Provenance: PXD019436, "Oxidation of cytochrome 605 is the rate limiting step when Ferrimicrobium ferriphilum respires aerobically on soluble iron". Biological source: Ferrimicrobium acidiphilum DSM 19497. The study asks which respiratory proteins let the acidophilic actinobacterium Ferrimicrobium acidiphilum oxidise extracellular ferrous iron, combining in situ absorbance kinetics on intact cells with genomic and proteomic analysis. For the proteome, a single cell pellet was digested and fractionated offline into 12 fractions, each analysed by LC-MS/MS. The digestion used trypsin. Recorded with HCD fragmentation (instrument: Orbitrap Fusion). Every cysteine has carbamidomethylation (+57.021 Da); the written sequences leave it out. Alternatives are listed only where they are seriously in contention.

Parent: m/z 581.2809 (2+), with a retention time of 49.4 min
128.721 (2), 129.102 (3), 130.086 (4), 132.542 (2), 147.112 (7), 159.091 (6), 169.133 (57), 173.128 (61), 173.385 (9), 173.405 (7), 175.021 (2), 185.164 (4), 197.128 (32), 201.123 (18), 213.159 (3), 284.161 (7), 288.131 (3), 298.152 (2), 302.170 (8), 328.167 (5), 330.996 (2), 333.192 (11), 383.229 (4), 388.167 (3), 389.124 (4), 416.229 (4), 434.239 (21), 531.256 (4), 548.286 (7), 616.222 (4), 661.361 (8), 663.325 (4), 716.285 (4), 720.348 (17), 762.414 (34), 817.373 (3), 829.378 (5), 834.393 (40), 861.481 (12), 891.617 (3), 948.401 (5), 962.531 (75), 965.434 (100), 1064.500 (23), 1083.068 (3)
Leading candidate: PVMNGGCIWK, probability 99%
Mass error: +0.2 ppm
Intensity explained: 52%
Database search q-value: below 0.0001
Order taken from the database: G6-C7
Peaks accounted for: 147.112 y1 +K; 333.192 y2 +W; 663.325 y5 +GCI; 720.348 y6 +G; 834.393 y7 +N; 965.434 y8 +M; 1064.500 y9 +V; 197.128 b2 +PV; 328.167 b3 +M; 716.285 b7; 829.378 b8 +I; 129.102 y1-18; 130.086 y1-17; 817.373 y7-17; 948.401 y8-17; 169.133 a2; 388.167 internal GGCI; 389.124 internal NGGC; 159.091 imm(W)